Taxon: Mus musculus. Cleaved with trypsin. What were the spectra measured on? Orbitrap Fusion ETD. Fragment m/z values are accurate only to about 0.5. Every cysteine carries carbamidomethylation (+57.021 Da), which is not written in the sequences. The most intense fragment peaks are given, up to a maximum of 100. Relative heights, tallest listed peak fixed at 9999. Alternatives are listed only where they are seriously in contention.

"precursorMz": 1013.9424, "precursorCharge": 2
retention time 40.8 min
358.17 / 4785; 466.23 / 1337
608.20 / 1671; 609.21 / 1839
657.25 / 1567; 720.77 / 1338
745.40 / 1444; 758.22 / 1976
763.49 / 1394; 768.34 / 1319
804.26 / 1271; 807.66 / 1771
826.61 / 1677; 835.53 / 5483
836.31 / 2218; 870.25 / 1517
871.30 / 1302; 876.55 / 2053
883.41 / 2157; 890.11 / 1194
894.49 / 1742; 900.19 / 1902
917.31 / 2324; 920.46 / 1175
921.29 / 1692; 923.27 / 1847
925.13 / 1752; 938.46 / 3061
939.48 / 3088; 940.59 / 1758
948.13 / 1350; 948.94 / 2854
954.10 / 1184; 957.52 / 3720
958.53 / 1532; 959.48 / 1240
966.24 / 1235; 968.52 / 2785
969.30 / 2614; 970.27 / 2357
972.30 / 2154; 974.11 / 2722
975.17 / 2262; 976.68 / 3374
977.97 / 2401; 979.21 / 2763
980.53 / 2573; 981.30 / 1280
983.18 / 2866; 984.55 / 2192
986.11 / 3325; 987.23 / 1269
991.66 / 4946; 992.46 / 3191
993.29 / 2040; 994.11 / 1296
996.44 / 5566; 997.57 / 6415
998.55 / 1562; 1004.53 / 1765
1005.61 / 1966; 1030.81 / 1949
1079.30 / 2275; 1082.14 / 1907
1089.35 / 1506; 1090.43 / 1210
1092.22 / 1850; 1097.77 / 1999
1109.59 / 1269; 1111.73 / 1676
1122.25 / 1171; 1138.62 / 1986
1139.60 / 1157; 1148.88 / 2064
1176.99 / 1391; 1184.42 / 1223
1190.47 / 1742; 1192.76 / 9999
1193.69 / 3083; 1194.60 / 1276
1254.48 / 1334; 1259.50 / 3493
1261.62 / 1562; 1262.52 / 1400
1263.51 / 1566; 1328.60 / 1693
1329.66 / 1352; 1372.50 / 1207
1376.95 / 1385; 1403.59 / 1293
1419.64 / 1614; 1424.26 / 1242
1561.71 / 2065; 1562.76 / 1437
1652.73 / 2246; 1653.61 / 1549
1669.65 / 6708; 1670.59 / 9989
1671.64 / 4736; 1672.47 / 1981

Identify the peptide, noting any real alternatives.
1. NNKNHCGIASYCSYPEI (confidence 99%)

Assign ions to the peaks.
358.17 y3, 608.20 y5 or b5, 768.34 y6 or b6, 835.53 b14^2 or y14^2, 920.46 b8-18, 938.46 b8, 1089.35 y9, 1090.43 y9 iso1, 1259.50 y11, 1419.64 y12 or b12, 1669.65 b14, 1670.59 y14, 1671.64 y14 iso1

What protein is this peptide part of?
Cathepsin S (Ctss, O70370), residues 324 to 340.

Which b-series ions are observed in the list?
b8 and b14.

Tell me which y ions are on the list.
y3, y9, y11 and y14.